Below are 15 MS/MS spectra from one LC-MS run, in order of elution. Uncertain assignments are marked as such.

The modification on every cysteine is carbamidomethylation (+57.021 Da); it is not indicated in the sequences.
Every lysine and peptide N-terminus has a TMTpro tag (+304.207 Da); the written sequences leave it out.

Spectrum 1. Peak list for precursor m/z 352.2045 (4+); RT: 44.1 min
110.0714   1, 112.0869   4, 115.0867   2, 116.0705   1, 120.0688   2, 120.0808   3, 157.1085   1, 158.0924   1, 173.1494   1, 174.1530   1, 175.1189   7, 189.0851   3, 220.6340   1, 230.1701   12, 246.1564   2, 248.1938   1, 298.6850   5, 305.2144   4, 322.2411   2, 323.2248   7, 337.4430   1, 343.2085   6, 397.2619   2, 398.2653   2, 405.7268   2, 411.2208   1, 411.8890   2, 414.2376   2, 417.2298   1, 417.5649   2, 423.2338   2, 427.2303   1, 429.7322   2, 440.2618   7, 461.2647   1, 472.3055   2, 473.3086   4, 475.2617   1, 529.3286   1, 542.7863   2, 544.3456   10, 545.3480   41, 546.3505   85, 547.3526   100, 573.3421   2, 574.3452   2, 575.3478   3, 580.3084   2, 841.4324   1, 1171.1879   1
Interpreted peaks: 175.1189 y1 +R, 246.1564 y2 +A, 343.2085 y3 +P, 440.2618 y4 +P, 220.6340 y4++, 298.6850 y5++ +R, 429.7322 y7++ +FD, 405.7268 b4++, 157.1085 y1-H2O, 158.0924 y1-NH3, 423.2338 y4-NH3, 841.4324 y7-NH3, 475.2617 b5-NH3++, 112.0869 imm(R-NH3), 120.0808 imm(F), 305.2144 cleaved tag
Best hit: SRFDRPPAR
Estimated probability: 0.90
Calculated mass: 1404.7911 Da | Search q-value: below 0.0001 | Protein match: Serine/arginine-rich splicing factor 7 (SRSF7, Q16629) | Organism: Homo sapiens

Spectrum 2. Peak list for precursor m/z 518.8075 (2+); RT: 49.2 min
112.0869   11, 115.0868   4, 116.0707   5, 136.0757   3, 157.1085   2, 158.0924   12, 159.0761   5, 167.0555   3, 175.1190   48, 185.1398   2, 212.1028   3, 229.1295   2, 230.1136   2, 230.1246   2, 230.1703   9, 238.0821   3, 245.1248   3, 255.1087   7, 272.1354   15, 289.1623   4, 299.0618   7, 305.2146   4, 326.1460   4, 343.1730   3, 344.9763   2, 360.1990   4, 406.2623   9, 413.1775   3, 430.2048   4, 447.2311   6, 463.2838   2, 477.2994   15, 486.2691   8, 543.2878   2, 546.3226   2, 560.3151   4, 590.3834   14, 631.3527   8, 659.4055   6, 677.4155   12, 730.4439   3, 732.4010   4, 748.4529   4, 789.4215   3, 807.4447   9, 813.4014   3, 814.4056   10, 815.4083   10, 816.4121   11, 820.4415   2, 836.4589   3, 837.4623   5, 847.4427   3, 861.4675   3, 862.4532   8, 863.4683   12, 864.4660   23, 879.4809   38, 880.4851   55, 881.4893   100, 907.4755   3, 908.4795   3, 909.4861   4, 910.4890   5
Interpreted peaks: 175.1190 y1 +R, 289.1623 y2 +N, 360.1990 y3 +A, 447.2311 y4 +S, 560.3151 y5 +L, 631.3527 y6 +A, 406.2623 b1 +T, 477.2994 b2 +A, 590.3834 b3 +L, 677.4155 b4 +S, 748.4529 b5 +A, 157.1085 y1-H2O, 158.0924 y1-NH3, 272.1354 y2-NH3, 343.1730 y3-NH3, 430.2048 y4-NH3, 543.2878 y5-NH3, 659.4055 b4-H2O, 730.4439 b5-H2O, 112.0869 imm(R-NH3), 305.2146 cleaved tag
Best hit: TALSANR
Estimated probability: 0.99
Calculated mass: 1035.5997 Da | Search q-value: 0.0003 | Protein match: Unconventional myosin-Ic (MYO1C, O00159) | Organism: Homo sapiens

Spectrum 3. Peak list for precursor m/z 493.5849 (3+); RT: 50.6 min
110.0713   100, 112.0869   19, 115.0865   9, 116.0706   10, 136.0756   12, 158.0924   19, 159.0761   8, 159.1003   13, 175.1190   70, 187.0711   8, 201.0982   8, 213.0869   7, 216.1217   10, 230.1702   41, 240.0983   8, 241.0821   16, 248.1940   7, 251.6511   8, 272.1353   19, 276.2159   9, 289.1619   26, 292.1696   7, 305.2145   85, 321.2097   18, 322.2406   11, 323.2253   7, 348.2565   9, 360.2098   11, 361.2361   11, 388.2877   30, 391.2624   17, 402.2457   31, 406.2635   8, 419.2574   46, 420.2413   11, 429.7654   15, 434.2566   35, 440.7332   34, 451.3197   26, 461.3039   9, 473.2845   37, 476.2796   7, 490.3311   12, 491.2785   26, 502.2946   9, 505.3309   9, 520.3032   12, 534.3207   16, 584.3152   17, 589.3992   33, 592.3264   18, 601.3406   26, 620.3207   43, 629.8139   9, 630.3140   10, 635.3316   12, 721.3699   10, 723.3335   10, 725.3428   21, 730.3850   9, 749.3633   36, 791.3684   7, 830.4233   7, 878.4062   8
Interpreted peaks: 175.1190 y1 +R, 289.1619 y2 +N, 402.2457 y3 +I, 473.2845 y4 +A, 601.3406 y5 +Q, 730.3850 y6 +E, 434.2566 b1 +E, 491.2785 b2 +G, 620.3207 b3 +E, 749.3633 b4 +E, 878.4062 b5 +E, 158.0924 y1-NH3, 272.1353 y2-NH3, 584.3152 y5-NH3, 406.2635 a1, 592.3264 a3, 721.3699 a4, 112.0869 imm(R-NH3), 305.2145 cleaved tag
Best hit: EGEEEQAINR
Estimated probability: 0.99
Calculated mass: 1477.7333 Da | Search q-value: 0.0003 | Protein match: HEAT repeat-containing protein 1 (HEATR1, Q9H583) | Organism: Homo sapiens

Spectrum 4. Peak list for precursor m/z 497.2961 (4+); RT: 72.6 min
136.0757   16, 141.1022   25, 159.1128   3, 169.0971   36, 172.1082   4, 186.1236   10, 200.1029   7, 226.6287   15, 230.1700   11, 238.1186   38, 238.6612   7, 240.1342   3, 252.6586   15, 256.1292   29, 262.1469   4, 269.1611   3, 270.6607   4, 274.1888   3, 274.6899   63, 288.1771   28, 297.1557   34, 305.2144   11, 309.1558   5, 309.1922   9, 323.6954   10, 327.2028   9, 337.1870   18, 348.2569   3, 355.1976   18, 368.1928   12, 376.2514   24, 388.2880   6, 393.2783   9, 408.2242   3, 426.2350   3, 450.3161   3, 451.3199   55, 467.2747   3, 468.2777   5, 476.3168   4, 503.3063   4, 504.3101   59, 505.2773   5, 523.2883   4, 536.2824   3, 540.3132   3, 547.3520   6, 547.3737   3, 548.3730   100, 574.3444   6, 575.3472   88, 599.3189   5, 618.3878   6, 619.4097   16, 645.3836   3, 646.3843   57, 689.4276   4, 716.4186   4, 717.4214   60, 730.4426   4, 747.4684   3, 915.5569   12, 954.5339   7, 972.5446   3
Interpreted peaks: 451.3199 y1 +K, 548.3730 y2 +P, 274.6899 y2++, 619.4097 y3 +A, 747.4684 y4 +Q, 915.5569 y6 +PA, 376.2514 b1 +A, 504.3101 b2 +Q, 575.3472 b3 +A, 646.3843 b4 +A, 717.4214 b5 +A, 972.5446 b8 +PAS, 730.4426 y4-NH3, 954.5339 b8-H2O, 348.2569 a1, 476.3168 a2, 547.3520 a3, 618.3878 a4, 689.4276 a5, 141.1022 int(AP-CO), 169.0971 int(AP), 172.1082 int(QA-CO), 200.1029 int(QA), 238.1186 int(PAS-H2O), 240.1342 int(AAP), 256.1292 int(PAS), 297.1557 int(PAQ), 355.1976 int(PASV), 368.1928 int(PAQA), 523.2883 int(PASVPA), 305.2144 cleaved tag
Best hit: AQAAAPASVPAQAPK
Estimated probability: 0.99
Calculated mass: 1985.1555 Da | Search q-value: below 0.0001 | Protein match: Large ribosomal subunit protein eL29 (RPL29, P47914) | Organism: Homo sapiens

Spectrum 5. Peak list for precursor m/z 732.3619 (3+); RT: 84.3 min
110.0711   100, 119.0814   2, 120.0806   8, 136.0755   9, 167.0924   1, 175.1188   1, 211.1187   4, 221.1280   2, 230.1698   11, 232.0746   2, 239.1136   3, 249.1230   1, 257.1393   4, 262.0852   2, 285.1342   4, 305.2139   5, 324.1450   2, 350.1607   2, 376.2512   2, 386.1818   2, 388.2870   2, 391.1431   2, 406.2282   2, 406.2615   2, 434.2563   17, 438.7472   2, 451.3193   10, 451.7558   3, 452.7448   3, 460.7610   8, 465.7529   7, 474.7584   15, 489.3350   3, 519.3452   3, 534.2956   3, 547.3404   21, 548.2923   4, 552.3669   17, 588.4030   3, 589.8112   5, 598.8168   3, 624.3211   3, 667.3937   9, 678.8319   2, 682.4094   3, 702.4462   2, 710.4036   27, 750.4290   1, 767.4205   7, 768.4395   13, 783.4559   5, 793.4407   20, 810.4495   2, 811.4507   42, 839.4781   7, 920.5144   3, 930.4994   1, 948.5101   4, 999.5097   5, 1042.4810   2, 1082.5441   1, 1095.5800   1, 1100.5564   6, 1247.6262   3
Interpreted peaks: 175.1188 y1 +R, 1042.4810 y10, 376.2512 b1 +A, 489.3350 b2 +L, 588.4030 b3 +V, 702.4462 b4 +N, 120.0806 imm(F), 136.0755 imm(Y), 305.2139 cleaved tag
Best hit: ALVNCQYSSATFSTGER
Estimated probability: 0.90
Calculated mass: 2194.0649 Da | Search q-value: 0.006 | Protein match: Exosome complex component RRP41 (EXOSC4, Q9NPD3) | Organism: Homo sapiens
Apparently also in the isolation window: EIYTHFTCATDTK, 3+, precursor 732.38. Ions: 451.3193 y1, 547.3404 b2, 552.3669 y2, 667.3937 y3, 710.4036 b3, 768.4395 y4, 811.4507 b4, 839.4781 y5, 948.5101 b5, 999.5097 y6, 1095.5800 b6, 1100.5564 y7, 1247.6262 y8

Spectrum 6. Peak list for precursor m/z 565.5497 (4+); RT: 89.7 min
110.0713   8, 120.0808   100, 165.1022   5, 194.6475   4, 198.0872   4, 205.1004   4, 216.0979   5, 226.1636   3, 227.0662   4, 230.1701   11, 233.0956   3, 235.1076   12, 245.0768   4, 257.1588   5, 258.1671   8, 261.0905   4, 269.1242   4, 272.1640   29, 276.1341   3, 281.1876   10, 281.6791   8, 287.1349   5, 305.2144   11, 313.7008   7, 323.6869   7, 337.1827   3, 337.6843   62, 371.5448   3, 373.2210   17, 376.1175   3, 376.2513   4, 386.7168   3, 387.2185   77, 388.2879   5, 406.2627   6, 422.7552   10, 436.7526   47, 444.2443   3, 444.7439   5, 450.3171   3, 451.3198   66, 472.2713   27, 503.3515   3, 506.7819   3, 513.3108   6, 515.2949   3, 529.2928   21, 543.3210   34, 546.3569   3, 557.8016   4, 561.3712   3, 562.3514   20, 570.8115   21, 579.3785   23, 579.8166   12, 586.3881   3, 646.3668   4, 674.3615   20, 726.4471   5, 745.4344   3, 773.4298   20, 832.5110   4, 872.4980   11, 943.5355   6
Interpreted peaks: 451.3198 y1 +K, 226.1636 y1++, 579.3785 y2 +Q, 726.4471 y3 +F, 406.2627 b1 +T, 543.3210 b2 +H, 272.1640 b2++, 674.3615 b3 +M, 337.6843 b3++, 773.4298 b4 +V, 387.2185 b4++, 872.4980 b5 +V, 436.7526 b5++, 943.5355 b6 +A, 472.2713 b6++, 529.2928 b7++ +N, 579.8166 b8++ +T, 561.3712 y2-H2O, 562.3514 y2-NH3, 281.6791 y2-NH3++, 570.8115 b8-H2O++, 646.3668 a3, 745.4344 a4, 198.0872 int(NT-H2O), 205.1004 int(TM-CO), 216.0979 int(NT), 227.0662 int(ED-H2O), 233.0956 int(TM), 245.0768 int(ED), 261.0905 int(ME), 269.1242 int(ANT-H2O), 276.1341 int(FQ), 287.1349 int(ANT), 376.1175 int(MED), 110.0713 imm(H), 120.0808 imm(F), 305.2144 cleaved tag
Best hit: THMVVANTMEDFQK
Estimated probability: 0.99
Calculated mass: 2258.1685 Da | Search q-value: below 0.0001 | Protein match: Bifunctional glutamate/proline--tRNA ligase (EPRS1, P07814) | Organism: Homo sapiens

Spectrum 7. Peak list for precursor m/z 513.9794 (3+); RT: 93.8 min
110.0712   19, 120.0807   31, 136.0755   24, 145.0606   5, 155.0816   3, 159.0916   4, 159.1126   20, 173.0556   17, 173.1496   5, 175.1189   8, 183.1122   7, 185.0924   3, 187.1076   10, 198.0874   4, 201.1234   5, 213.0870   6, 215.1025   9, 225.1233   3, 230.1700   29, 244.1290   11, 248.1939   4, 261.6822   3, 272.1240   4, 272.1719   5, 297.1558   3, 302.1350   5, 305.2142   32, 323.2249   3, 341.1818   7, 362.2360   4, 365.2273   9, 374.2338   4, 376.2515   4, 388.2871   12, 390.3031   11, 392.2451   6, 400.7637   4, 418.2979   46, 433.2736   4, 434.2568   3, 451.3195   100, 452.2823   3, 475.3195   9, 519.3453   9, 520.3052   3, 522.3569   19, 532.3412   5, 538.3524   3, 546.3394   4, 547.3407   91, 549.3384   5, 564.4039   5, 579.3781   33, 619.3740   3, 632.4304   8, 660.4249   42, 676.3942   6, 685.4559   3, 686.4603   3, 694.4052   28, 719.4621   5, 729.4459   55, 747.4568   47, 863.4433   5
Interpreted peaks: 451.3195 y1 +K, 522.3569 y2 +A, 261.6822 y2++, 579.3781 y3 +G, 694.4052 y4 +D, 418.2979 b1 +L, 547.3407 b2 +E, 660.4249 b3 +L, 747.4568 b4 +S, 676.3942 y4-H2O, 729.4459 b4-H2O, 390.3031 a1, 519.3453 a2, 632.4304 a3, 719.4621 a4, 145.0606 int(DG-CO), 159.1126 int(SV-CO), 173.0556 int(DG), 183.1122 int(LS-H2O), 187.1076 int(SV), 201.1234 int(LS), 215.1025 int(VD), 272.1240 int(VDG), 302.1350 int(SVD), 305.2142 cleaved tag
Best hit: LELSVDGAK
Estimated probability: 0.99
Calculated mass: 1538.9165 Da | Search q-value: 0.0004

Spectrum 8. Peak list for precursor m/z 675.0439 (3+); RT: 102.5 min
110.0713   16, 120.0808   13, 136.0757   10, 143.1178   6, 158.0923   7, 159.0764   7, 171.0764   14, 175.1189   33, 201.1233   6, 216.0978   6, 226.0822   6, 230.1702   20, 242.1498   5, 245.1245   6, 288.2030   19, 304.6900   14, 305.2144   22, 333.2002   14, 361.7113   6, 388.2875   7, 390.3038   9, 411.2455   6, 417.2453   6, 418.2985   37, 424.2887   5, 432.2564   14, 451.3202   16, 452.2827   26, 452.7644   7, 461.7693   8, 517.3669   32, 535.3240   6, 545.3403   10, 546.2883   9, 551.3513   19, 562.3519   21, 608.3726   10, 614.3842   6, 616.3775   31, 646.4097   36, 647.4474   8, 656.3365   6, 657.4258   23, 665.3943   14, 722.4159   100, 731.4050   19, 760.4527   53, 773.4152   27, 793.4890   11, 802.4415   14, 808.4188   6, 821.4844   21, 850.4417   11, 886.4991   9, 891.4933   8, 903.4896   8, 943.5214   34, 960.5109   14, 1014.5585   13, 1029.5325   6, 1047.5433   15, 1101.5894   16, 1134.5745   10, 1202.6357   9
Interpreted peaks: 175.1189 y1 +R, 288.2030 y2 +I, 417.2453 y3 +E, 546.2883 y4 +E, 773.4152 y6 +VQ, 886.4991 y7 +L, 943.5214 y8 +G, 1014.5585 y9 +A, 1101.5894 y10 +S, 1202.6357 y11 +T, 452.2827 b1 +F, 551.3513 b2 +V, 608.3726 b3 +G, 665.3943 b4 +G, 722.4159 b5 +G, 821.4844 b6 +V, 158.0923 y1-NH3, 656.3365 y5-H2O, 424.2887 a1, 793.4890 a6, 216.0978 int(SAG), 242.1498 int(AGL), 120.0808 imm(F), 305.2144 cleaved tag
Best hit: FVGGGVTSAGLVQEEIR
Estimated probability: 0.99
Calculated mass: 2022.1070 Da | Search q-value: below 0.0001 | Protein match: Poly(ADP-ribose) glycohydrolase (PARG, Q86W56) | Organism: Homo sapiens
Apparently also in the isolation window: LVENMSSGTADALGLSR, 3+, precursor 675.69. Ions: 432.2564 y4, 517.3669 b2, 545.3403 y5, 616.3775 y6, 646.4097 b3, 731.4050 y7, 760.4527 b4, 802.4415 y8, 891.4933 b5, 903.4896 y9, 960.5109 y10, 1047.5433 y11, 1134.5745 y12

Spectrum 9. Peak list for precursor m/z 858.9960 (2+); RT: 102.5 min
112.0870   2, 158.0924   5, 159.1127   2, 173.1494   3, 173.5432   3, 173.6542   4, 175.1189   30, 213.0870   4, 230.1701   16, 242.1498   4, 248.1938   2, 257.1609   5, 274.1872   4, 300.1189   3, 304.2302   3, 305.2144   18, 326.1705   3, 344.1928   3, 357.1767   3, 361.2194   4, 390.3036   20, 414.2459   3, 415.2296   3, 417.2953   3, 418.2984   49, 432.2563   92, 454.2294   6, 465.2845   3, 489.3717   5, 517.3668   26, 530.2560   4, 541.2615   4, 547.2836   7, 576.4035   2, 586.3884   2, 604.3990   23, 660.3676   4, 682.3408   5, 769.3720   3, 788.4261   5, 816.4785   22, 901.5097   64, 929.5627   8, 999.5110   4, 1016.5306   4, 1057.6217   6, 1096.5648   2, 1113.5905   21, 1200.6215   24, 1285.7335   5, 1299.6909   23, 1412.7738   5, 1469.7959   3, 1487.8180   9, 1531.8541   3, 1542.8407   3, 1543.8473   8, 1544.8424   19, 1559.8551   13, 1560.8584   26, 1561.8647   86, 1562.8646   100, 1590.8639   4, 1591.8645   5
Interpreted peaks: 175.1189 y1 +R, 274.1872 y2 +V, 361.2194 y3 +S, 432.2563 y4 +A, 547.2836 y5 +D, 660.3676 y6 +L, 788.4261 y7 +Q, 901.5097 y8 +L, 1016.5306 y9 +D, 1113.5905 y10 +P, 1200.6215 y11 +S, 1299.6909 y12 +V, 418.2984 b1 +L, 517.3668 b2 +V, 604.3990 b3 +S, 816.4785 b5 +PD, 929.5627 b6 +L, 1057.6217 b7 +Q, 1285.7335 b9 +LD, 158.0924 y1-NH3, 257.1609 y2-NH3, 344.1928 y3-NH3, 414.2459 y4-H2O, 415.2296 y4-NH3, 530.2560 y5-NH3, 999.5110 y9-NH3, 1096.5648 y10-NH3, 586.3884 b3-H2O, 390.3036 a1, 489.3717 a2, 576.4035 a3, 213.0870 int(PD), 242.1498 int(LQ), 300.1189 int(SPD), 326.1705 int(PDL), 357.1767 int(DLQ), 454.2294 int(PDLQ), 682.3408 int(PDLQLD), 112.0870 imm(R-NH3), 305.2144 cleaved tag
Best hit: LVSPDLQLDASVR
Estimated probability: 0.99
Calculated mass: 1715.9742 Da | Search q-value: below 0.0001 | Protein match: Titin (TTN, Q8WZ42) | Organism: Homo sapiens

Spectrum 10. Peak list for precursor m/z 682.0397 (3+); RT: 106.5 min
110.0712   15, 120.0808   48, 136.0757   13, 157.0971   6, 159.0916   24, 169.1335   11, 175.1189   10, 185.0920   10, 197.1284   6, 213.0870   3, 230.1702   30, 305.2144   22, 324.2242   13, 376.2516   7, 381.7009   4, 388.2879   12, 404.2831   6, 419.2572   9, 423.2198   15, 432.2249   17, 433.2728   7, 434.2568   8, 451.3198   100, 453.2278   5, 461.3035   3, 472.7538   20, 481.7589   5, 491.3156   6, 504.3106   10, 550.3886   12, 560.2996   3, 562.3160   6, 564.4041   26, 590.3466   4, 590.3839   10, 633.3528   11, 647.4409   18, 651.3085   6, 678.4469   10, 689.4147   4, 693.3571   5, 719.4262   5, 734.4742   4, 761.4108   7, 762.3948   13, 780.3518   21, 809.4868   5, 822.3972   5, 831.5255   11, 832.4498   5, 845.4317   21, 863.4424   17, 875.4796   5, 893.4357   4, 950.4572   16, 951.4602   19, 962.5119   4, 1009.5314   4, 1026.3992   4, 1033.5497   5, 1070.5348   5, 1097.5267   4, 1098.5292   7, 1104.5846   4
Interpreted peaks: 451.3198 y1 +K, 564.4041 y2 +I, 678.4469 y3 +N, 809.4868 y4 +M, 376.2516 b1 +A, 504.3106 b2 +Q, 633.3528 b3 +E, 762.3948 b4 +E, 863.4424 b5 +T, 962.5119 b6 +V, 1033.5497 b7 +A, 1104.5846 b8 +A, 845.4317 b5-H2O, 305.2144 cleaved tag
Best hit: AQEETVAAMMNIK
Estimated probability: 0.99
Calculated mass: 2043.0990 Da | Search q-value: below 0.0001 | Protein match: Rho GTPase-activating protein 42 (ARHGAP42, A6NI28) | Organism: Homo sapiens
Apparently also in the isolation window: EGCEIGFIPSPVK, 3+, precursor 681.05. Ions: 550.3886 y2, 647.4409 y3, 651.3085 b3, 734.4742 y4, 780.3518 b4, 831.5255 y5, 893.4357 b5, 950.4572 b6, 1097.5267 b7

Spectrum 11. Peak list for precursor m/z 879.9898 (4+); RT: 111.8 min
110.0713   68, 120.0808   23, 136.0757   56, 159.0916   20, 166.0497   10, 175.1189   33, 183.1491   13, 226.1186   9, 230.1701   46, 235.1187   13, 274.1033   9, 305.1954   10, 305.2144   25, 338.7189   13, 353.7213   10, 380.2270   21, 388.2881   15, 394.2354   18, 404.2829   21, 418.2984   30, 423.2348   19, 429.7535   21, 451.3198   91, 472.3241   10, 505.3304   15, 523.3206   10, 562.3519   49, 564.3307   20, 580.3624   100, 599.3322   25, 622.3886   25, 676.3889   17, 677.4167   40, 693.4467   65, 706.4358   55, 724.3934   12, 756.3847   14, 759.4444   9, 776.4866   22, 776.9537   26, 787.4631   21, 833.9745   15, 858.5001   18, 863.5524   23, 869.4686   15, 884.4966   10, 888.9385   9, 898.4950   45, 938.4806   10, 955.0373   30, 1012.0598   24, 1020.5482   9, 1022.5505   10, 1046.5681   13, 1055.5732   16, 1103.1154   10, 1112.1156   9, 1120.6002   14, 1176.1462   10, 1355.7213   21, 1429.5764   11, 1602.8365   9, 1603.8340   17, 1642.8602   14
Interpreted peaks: 451.3198 y1 +K, 580.3624 y2 +E, 693.4467 y3 +L, 863.5524 y5 +GL, 418.2984 b1 +L, 505.3304 b2 +S, 562.3519 b3 +G, 787.4631 b5 +PQ, 858.5001 b6 +A, 1120.6002 b8 +FD, 776.9537 b9++ +K, 833.9745 b10++ +N, 898.4950 b11++ +E, 955.0373 b12++ +I, 1012.0598 b13++ +N, 1055.5732 b14++ +S, 1112.1156 b15++ +L, 1176.1462 b16++ +Q, 1046.5681 b14-H2O++, 1103.1154 b15-H2O++, 226.1186 int(PQ), 274.1033 int(SEG), 120.0808 imm(F), 305.2144 cleaved tag
Best hit: LSGPQAFDKNEINSLQSSEGLLEK
Estimated probability: 0.99
Calculated mass: 3515.9293 Da | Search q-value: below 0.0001 | Protein match: Mediator of RNA polymerase II transcription subunit 17 (MED17, Q9NVC6) | Organism: Homo sapiens

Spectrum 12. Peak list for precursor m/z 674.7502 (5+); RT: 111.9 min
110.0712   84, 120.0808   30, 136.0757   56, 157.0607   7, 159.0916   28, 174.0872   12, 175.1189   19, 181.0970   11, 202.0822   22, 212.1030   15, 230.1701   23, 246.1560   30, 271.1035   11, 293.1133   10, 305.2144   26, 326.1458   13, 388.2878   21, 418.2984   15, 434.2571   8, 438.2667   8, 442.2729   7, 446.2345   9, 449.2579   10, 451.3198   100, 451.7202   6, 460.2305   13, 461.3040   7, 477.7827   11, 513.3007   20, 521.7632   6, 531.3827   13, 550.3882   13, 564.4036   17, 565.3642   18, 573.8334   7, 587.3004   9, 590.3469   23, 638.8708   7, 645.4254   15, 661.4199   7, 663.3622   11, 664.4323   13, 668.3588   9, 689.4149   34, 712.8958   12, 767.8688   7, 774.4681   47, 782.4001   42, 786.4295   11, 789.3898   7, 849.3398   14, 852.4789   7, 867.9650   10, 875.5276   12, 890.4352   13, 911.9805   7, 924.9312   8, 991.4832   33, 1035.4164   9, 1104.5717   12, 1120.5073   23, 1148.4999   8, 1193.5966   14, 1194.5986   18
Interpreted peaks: 451.3198 y1 +K, 565.3642 b2 +FI, 664.4323 b3 +V, 767.8688 b10++, 924.9312 b13++ +AEN, 661.4199 y3-NH3, 110.0712 imm(H), 120.0808 imm(F), 159.0916 imm(W), 305.2144 cleaved tag
Best hit: FIVDGWHEMDAENPLHQPSPSLNK
Estimated probability: 0.55

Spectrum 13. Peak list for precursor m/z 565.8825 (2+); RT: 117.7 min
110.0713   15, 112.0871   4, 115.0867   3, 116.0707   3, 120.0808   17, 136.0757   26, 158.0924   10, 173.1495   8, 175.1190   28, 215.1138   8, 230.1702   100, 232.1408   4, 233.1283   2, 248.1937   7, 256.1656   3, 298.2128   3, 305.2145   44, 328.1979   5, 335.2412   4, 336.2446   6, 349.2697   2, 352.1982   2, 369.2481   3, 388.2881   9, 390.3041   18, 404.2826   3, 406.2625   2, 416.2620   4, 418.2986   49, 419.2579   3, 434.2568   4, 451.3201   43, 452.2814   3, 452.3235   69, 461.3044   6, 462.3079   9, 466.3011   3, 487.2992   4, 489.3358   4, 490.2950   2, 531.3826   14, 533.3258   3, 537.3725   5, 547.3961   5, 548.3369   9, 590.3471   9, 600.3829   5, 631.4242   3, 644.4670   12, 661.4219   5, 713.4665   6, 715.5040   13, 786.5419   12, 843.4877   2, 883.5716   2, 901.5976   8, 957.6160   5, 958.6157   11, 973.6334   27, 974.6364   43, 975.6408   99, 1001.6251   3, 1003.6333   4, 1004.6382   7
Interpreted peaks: 175.1190 y1 +R, 232.1408 y2 +G, 416.2620 y4 +AL, 487.2992 y5 +A, 600.3829 y6 +L, 713.4665 y7 +L, 418.2986 b1 +L, 531.3826 b2 +L, 644.4670 b3 +L, 715.5040 b4 +A, 786.5419 b5 +A, 158.0924 y1-NH3, 215.1138 y2-NH3, 328.1979 y3-NH3, 390.3041 a1, 256.1656 int(LAA), 298.2128 int(LLA), 369.2481 int(LLAA), 112.0871 imm(R-NH3), 305.2145 cleaved tag
Best hit: LLLAALGR
Estimated probability: 0.99
Calculated mass: 1129.7508 Da | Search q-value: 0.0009 | Protein match: DNA-directed RNA polymerase II subunit RPB2 (POLR2B, P30876) | Organism: Homo sapiens

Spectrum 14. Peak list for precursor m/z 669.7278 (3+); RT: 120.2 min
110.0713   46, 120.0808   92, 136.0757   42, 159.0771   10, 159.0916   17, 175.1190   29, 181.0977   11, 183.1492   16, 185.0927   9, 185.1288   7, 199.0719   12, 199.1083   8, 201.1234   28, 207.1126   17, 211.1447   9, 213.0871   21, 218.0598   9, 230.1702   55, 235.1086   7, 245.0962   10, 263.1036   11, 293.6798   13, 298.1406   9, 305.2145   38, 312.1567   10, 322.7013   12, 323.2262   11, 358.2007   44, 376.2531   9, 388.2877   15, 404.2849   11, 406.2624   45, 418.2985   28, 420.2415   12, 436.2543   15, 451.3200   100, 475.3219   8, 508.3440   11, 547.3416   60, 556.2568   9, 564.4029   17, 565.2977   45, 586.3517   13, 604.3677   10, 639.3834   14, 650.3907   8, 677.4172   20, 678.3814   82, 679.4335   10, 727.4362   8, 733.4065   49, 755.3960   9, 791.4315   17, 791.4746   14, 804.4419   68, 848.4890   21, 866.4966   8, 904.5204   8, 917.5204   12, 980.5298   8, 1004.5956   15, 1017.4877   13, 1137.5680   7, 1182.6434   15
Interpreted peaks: 451.3200 y1 +K, 564.4029 y2 +L, 679.4335 y3 +D, 1004.5956 y6 +PDL, 418.2985 b1 +L, 547.3416 b2 +E, 791.4315 b4 +PM[+15.9949], 904.5204 b5 +I, 727.4362 b4-CH4SO, 305.2145 cleaved tag
Best hit: LEPM[+15.9949]IVPDLDLK
Estimated probability: 0.99
Calculated mass: 2006.1619 Da | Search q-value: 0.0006 | Protein match: SEC23-interacting protein (SEC23IP, Q9Y6Y8) | Organism: Homo sapiens

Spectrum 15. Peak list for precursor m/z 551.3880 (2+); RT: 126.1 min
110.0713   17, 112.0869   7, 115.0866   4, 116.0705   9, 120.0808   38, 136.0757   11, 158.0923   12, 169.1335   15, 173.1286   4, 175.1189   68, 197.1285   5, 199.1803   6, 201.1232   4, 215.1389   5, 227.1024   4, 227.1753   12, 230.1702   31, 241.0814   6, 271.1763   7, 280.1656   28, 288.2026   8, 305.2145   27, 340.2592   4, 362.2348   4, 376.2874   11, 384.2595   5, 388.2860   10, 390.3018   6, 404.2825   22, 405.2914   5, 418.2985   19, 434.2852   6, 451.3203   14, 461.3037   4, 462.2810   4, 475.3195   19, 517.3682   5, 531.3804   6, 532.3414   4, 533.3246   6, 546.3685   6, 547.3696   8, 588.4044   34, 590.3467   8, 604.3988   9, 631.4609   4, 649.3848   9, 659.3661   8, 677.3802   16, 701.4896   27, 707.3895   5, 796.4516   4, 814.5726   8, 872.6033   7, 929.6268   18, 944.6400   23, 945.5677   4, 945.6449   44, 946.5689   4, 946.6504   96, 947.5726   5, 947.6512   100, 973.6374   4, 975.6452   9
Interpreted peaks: 175.1189 y1 +R, 288.2026 y2 +L, 362.2348 b1 +G, 475.3195 b2 +L, 588.4044 b3 +L, 701.4896 b4 +L, 814.5726 b5 +L, 158.0923 y1-NH3, 271.1763 y2-NH3, 384.2595 y3-NH3, 340.2592 int(LLL), 112.0869 imm(R-NH3), 305.2145 cleaved tag
Best hit: GLLLLLR
Estimated probability: 0.55
Next best: GLLILLR, probability 0.10; GLILLIR, probability 0.10; GLILLLR, probability 0.10

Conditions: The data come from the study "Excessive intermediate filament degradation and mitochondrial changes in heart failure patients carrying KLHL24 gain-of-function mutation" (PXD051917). The sample was obtained from Homo sapiens. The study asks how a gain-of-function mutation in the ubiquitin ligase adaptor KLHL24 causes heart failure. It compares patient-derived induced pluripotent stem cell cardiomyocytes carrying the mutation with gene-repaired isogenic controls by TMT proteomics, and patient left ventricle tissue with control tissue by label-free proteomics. Protease for the digest: trypsin. Mass spectrometer Orbitrap Exploris 480, fragmentation HCD.